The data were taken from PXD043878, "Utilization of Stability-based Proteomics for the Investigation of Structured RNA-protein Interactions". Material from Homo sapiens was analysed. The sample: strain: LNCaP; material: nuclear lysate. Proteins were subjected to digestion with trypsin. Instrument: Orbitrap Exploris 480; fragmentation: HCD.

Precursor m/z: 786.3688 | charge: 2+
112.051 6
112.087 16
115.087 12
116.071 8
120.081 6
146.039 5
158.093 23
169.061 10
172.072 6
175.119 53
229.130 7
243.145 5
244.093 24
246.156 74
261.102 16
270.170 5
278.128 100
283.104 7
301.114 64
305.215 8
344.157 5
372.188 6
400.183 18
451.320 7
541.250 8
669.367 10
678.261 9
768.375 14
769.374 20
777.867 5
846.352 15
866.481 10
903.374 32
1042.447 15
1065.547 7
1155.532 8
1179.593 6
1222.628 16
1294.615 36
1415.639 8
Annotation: y1 +R = 175.119, y2 +C = 278.128, y6 = 678.261, y8 +PA = 846.352, y9 +G = 903.374, b3 +[Acetyl]-SGG = 244.093, b4 +G = 301.114, b5 +V = 400.183, b7 +IR = 669.367, b12 = 1065.547, b13 +N = 1179.593, b14 +D = 1294.615, y1-17 = 158.093, y2-17 = 261.102, y10-17 = 1042.447, y11-17 = 1155.532, b2-18 = 169.061, b4-18 = 283.104, a5 = 372.188, internal GN = 172.072, imm. R-17 = 112.087
Possible identities:
1. [Acetyl]-SGGGVIRGPAGNNDCR | 99%
Chemical formula: C61H102N24O23S; Mass error: -2.5 ppm; Share of listed intensity explained: 68%; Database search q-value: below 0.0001; From protein: Serine/arginine-rich splicing factor 1 (SRSF1, Q07955); Residues: 2-17; Taxon: Homo sapiens; Measured neutral mass: 1570.723 Da; Residues whose order the peaks leave open: S1-G3, I6-R7, P9-A10, G11-N12